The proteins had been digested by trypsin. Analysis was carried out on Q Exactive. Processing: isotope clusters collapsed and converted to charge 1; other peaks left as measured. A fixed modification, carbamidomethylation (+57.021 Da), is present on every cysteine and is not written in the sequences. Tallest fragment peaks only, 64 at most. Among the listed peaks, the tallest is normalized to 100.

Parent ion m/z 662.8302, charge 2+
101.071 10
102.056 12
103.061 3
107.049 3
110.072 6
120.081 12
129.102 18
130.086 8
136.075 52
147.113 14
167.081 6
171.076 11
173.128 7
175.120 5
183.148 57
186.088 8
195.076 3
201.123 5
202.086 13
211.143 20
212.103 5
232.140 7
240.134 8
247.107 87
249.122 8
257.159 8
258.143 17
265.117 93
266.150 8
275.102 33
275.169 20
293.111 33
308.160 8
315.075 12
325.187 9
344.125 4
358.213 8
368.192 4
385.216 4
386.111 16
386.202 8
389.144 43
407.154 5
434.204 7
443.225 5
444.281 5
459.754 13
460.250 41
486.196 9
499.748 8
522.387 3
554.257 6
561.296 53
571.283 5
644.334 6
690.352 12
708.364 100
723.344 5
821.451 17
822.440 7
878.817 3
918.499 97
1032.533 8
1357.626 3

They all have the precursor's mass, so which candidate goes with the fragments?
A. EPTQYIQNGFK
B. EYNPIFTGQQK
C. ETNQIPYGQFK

Selected: B, EYNPIFTGQQK. Number of matched b and y ions: 1 for A, 11 for B and 1 for C.

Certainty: confident, 99%
Ion assignments: y1 at 147.113 | y2 at 275.169 | y4 at 460.250 | y5 at 561.296 | y6 at 708.364 | y7 at 821.451 | y8 at 918.499 | y8 2+ at 459.754 | y9 at 1032.533 | b2 at 293.111 | b3 at 407.154 | y1-H2O at 129.102 | y1-NH3 at 130.086 | y2-H2O at 257.159 | y2-NH3 at 258.143 | y3-H2O at 385.216 | y3-NH3 at 386.202 | y4-NH3 at 443.225 | y6-H2O at 690.352 | b2-H2O at 275.102 | b3-H2O at 389.144 | b4-H2O at 486.196 | a1 at 102.056 | a2 at 265.117 | int(PI-CO) at 183.148 | int(GQ) at 186.088 | int(PI) at 211.143 | int(NP) at 212.103 | int(FT) at 249.122 | int(NPI) at 325.187 | int(PIF) at 358.213 | int(FTGQ) at 434.204 | int(PIFTGQ) at 644.334 | immonium Q at 101.071 | immonium F at 120.081 | immonium Y at 136.075